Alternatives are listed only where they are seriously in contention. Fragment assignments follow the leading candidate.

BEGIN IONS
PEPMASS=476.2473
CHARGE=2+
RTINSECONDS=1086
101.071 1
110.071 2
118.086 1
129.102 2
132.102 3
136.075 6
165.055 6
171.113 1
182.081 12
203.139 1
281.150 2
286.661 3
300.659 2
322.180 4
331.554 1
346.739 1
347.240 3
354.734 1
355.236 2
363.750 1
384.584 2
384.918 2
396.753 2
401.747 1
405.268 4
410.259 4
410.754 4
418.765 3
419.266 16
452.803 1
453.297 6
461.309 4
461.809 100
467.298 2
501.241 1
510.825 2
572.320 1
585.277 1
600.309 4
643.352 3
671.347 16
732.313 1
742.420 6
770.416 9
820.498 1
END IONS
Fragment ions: imm Y (136.075) | y(1) (182.081) | y(2) (281.150) | b(5) 2+ (300.659) | b(4) (501.241) | b(5) (600.309) | a(6) (643.352) | b(6) (671.347) | a(7) (742.420) | b(7) (770.416)
Best match: TERNVAVY
Est. probability: 0.98
Modified residues: none
Explained intensity: 24%
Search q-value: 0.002
Source protein: Glycerol-3-phosphate acyltransferase 1, mitochondrial (GPAM, Q9HCL2)
Protein's organism: Homo sapiens
Neutral mass: 950.480 Da

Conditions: Source species: Homo sapiens. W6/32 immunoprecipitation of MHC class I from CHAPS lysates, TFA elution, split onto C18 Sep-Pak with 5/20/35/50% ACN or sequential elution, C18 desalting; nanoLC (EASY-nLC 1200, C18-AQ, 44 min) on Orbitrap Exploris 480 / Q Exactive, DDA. Recorded for this sample: strain: LP-1; material: cell line MHC class I immunopeptides; extract: 20% acetonitrile C18 elution. Take into account that no protease digestion was applied to these peptides. Which fragmentation method? HCD.